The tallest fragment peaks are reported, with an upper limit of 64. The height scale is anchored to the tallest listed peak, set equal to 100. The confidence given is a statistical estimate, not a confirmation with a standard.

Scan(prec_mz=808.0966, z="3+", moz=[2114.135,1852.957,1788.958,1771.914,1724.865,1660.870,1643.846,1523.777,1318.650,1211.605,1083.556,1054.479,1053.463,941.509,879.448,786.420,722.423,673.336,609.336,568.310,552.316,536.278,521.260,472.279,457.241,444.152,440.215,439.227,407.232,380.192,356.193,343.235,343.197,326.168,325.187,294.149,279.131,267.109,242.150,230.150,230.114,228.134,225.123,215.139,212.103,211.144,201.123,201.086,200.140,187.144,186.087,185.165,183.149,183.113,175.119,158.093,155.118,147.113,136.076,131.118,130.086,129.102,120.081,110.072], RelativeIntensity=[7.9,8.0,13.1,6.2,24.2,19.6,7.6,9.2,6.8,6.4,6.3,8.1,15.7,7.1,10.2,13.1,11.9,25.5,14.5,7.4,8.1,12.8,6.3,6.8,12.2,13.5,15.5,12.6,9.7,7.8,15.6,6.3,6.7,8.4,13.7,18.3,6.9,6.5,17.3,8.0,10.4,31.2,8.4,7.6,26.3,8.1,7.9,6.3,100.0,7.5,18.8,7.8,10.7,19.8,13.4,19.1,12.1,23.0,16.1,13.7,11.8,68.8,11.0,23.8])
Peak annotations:
147.113  y1 +K
294.149  y2 +M(ox)
407.232  y3 +I
536.278  y4 +E
673.336  y5 +H
786.420  y6 +L
1724.865  y15
1852.957  y16 +K
228.134  b2 +NL
356.193  b3 +Q
457.241  b4 +T
1523.777  b14
129.102  y1-H2O
130.086  y1-NH3
230.150  y2-CH4SO
343.235  y3-CH4SO
472.279  y4-CH4SO
609.336  y5-CH4SO
722.423  y6-CH4SO
1660.870  y15-CH4SO
1788.958  y16-CH4SO
439.227  b4-H2O
440.215  b4-NH3
552.316  b5-H2O
200.140  a2
158.093  internal-AN-CO
186.087  internal-AN
187.144  internal-TI-CO
212.103  internal-PN
215.139  internal-TI
230.114  internal-QT
242.150  internal-LQ
267.109  internal-HE
325.187  internal-PNL
343.197  internal-LQT
380.192  internal-LHE
110.072  H immonium
First choice: NLQTIKPNLDSANNLLHEIM(ox)K 0.99
Mods: oxidation on M20; Elemental formula: C104H176N30O34S; Calculated mass: 2421.2686 Da; Mass error: -0.3 ppm; Precursor neutral mass: 2421.268 Da; Order not shown by the fragments: N1-L2, P7-N14

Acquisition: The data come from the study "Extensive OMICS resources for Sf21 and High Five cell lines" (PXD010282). Organisms in this study: Spodoptera frugiperda and Trichoplusia ni. The sample: strain: Sf21; material: cells; extract: tryptic peptides, high pH reversed-phase prefractionated; method: MaxQuant Andromeda peak list, HCD FTMS. The protease here was trypsin. The software merged each recognised isotope cluster into one peak at charge 1.